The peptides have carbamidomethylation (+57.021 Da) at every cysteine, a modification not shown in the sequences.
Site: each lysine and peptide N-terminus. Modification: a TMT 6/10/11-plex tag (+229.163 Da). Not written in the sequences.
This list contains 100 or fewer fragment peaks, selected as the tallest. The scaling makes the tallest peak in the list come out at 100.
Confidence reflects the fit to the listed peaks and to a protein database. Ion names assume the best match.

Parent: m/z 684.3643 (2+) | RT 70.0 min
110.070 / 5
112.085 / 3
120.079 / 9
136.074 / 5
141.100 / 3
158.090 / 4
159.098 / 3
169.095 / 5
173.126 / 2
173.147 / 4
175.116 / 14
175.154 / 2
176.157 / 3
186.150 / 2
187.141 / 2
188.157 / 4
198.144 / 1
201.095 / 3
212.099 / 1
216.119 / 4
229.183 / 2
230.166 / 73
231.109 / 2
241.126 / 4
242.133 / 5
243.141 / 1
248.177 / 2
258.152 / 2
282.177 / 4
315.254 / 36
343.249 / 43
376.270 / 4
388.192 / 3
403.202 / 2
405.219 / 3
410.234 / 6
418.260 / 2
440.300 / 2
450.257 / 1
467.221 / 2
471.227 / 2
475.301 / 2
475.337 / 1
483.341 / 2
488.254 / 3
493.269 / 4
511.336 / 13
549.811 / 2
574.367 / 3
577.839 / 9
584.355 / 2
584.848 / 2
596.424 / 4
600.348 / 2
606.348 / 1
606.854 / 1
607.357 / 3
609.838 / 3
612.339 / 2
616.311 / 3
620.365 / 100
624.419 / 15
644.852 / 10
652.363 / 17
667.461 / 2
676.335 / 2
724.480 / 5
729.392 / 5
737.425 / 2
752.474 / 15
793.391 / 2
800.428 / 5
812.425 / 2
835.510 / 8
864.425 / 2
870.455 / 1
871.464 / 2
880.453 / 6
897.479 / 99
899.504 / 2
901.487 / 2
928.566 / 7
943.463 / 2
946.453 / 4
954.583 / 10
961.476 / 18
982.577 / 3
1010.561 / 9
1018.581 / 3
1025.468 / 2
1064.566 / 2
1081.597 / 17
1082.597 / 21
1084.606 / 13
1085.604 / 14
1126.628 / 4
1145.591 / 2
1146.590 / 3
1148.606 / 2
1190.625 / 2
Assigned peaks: y_1 = 175.116; y_8 = 1025.468; b_1 = 343.249; b_2 = 440.300; b_3 = 511.336; b_4 = 624.419; b_5 = 752.474; b_6 = 899.504; y_1-NH3 = 158.090; y_2-CH4SO = 258.152; y_3-CH4SO = 405.219; y_6-CH4SO = 793.391; y_7-CH4SO = 864.425; y_8-CH4SO = 961.476; b_6-CH4SO = 835.510; b_7-CH4SO = 982.577; a_1 = 315.254; a_3 = 483.341; a_4 = 596.424; a_5 = 724.480; parent-CH4SO^2+ = 652.363; immonium R-NH3 = 112.085; immonium F = 120.079; whole tag = 230.166
Best candidate: LPALQM(ox)FM(ox)R
Probability correct: 99%
PTMs: oxidation on M6 and oxidation on M8; Theoretical neutral mass: 1366.7304 Da; Precursor mass error: -12.0 ppm; Share of listed intensity explained: 38%; Bond coverage: 7 of 8; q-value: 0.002; From protein: 55 kDa erythrocyte membrane protein (Mpp1, P70290); Species: Mus musculus; Order taken from the database: F7-M8

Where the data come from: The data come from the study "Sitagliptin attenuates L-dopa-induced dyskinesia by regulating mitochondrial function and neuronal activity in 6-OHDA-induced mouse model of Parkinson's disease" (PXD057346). The biological source of the sample is Mus musculus. Sample conditions: run type: fraction series; material: striatum; mixed conditions: vehicle + L-dopa and sitagliptin + L-dopa; fraction: fraction 01. The proteins were cleaved with trypsin. The fragmentation method was HCD, and the measurements were made on Orbitrap Exploris 240.